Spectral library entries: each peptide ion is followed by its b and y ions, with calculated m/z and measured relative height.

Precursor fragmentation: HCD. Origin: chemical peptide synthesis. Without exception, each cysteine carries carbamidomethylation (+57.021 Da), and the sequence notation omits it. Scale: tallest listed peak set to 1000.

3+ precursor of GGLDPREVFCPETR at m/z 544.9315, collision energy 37
115.050,26 [b(2)]
175.119,105 [y(1)]
228.134,73 [b(3)]
251.635,86 [y(4)^2+]
276.167,351 [y(2)]
331.650,16 [y(5)^2+]
343.161,33 [b(4)]
405.209,57 [y(3)]
412.717,8 [b(8)^2+]
502.262,552 [y(4)]
596.315,26 [b(6)]
597.290,27 [y(9)^2+]
614.793,5 [b(11)^2+]
645.817,1000 [y(10)^2+]
662.293,141 [y(5)]
703.330,5 [y(11)^2+]
725.358,38 [b(7)]
809.361,74 [y(6)]
824.426,66 [b(8)]
908.429,21 [y(7)]
971.495,43 [b(9)]
1037.472,39 [y(8)]

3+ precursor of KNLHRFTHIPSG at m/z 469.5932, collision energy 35
163.071,586 [y(2)]
243.145,12 [b(2)]
260.124,1000 [y(3)]
373.208,29 [y(4)]
449.256,54 [b(7)^2+]
493.288,21 [b(4)]
517.786,882 [b(8)^2+]
526.275,15 [y(9)^2+]
574.328,313 [b(9)^2+]
639.839,17 [y(11)^2+]
897.505,43 [b(7)]
1034.564,79 [b(8)]

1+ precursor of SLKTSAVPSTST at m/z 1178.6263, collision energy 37
201.123,185 [b(2)]
207.098,321 [y(2)]
329.218,455 [b(3)]
430.266,533 [b(4)]
492.230,928 [y(5)]
517.298,354 [b(5)]
588.335,1000 [b(6)]
687.404,887 [b(7)]

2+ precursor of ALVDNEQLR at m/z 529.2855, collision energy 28
175.119,77 [y(1)]
185.128,684 [b(2)]
284.197,84 [b(3)]
288.203,61 [y(2)]
330.177,14 [y(5)^2+]
387.691,7 [y(6)^2+]
399.224,34 [b(4)]
416.262,102 [y(3)]
437.225,245 [y(7)^2+]
493.767,57 [y(8)^2+]
513.267,4 [b(5)]
545.304,96 [y(4)]
642.309,27 [b(6)]
659.347,296 [y(5)]
770.368,4 [b(7)]
774.374,1000 [y(6)]
873.442,948 [y(7)]
986.527,11 [y(8)]

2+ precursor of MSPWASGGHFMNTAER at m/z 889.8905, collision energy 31
175.119,105 [y(1)]
219.080,30 [b(2)]
304.162,22 [y(2)]
316.133,14 [b(3)]
375.199,38 [y(3)]
476.246,62 [y(4)]
502.212,30 [b(4)]
503.232,54 [y(8)^2+]
531.743,21 [y(9)^2+]
560.254,36 [y(10)^2+]
573.249,69 [b(5)]
590.289,87 [y(5)]
603.770,129 [y(11)^2+]
639.288,234 [y(12)^2+]
660.281,12 [b(6)]
721.330,140 [y(6)]
732.328,190 [y(13)^2+]
774.324,13 [b(8)]
780.854,1000 [y(14)^2+]
824.370,135 [y(15)^2+]
868.398,243 [y(7)]
911.383,23 [b(9)]
1005.457,169 [y(8)]
1058.451,23 [b(10)]
1062.479,141 [y(9)]
1119.500,377 [y(10)]
1189.492,45 [b(11)]
1206.532,764 [y(11)]
1277.569,637 [y(12)]
1463.648,174 [y(13)]
1560.701,80 [y(14)]
1604.662,13 [b(15)]
1647.733,13 [y(15)]

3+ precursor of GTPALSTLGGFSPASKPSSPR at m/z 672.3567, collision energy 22
159.076,136 [b(2)]
175.119,25 [y(1)]
272.172,30 [y(2)]
327.166,173 [b(4)]
440.250,252 [b(5)]
463.756,108 [y(9)^2+]
507.272,85 [y(10)^2+]
527.282,59 [b(6)]
543.289,85 [y(5)]
580.807,57 [y(11)^2+]
609.317,253 [y(12)^2+]
637.828,1000 [y(13)^2+]
694.370,346 [y(14)^2+]
741.414,78 [b(8)]
744.894,288 [y(15)^2+]
788.410,902 [y(16)^2+]
844.952,423 [y(17)^2+]
880.471,189 [y(18)^2+]
926.505,48 [y(9)]
928.997,518 [y(19)^2+]
1002.525,42 [b(11)]

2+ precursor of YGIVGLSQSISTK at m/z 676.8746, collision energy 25
147.113,72 [y(1)]
221.092,127 [b(2)]
334.176,467 [b(3)]
335.193,158 [y(3)]
433.245,136 [b(4)]
490.266,28 [b(5)]
510.290,142 [y(10)^2+]
535.309,86 [y(5)]
566.832,61 [y(11)^2+]
603.350,26 [b(6)]
663.367,42 [y(6)]
750.399,336 [y(7)]
863.483,147 [y(8)]
920.505,1000 [y(9)]
1019.573,663 [y(10)]
1189.679,40 [y(12)]

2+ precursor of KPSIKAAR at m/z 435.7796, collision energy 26
175.119,193 [y(1)]
226.155,232 [b(2)]
323.206,68 [y(6)^2+]
371.732,790 [y(7)^2+]
445.288,153 [y(4)]
558.372,92 [y(5)]
645.404,441 [y(6)]
742.457,1000 [y(7)]

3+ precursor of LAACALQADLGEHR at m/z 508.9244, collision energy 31
175.119,733 [y(1)]
185.128,1000 [b(2)]
256.166,134 [b(3)]
312.178,260 [y(2)]
416.196,159 [b(4)]
441.220,199 [y(3)]
463.228,149 [y(8)^2+]
487.233,210 [b(5)]
498.242,748 [y(4)]
519.770,204 [y(9)^2+]
555.289,476 [y(10)^2+]
600.317,313 [b(6)]
611.326,525 [y(5)]
635.304,318 [y(11)^2+]
670.822,455 [y(12)^2+]
726.353,361 [y(6)]
797.390,771 [y(7)]
925.449,377 [y(8)]
1038.533,269 [y(9)]

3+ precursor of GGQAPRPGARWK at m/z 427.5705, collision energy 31
115.050,171 [b(2)]
147.113,38 [y(1)]
243.109,158 [b(3)]
314.146,29 [b(4)]
333.192,12 [y(2)]
357.706,16 [y(6)^2+]
435.756,26 [y(7)^2+]
474.760,5 [b(10)^2+]
484.283,856 [y(8)^2+]
489.293,4 [y(3)]
519.801,1000 [y(9)^2+]
560.330,4 [y(4)]
567.300,36 [b(6)]
567.799,19 [b(11)^2+]
583.831,235 [y(10)^2+]
612.341,18 [y(11)^2+]
617.352,14 [y(5)]
714.405,104 [y(6)]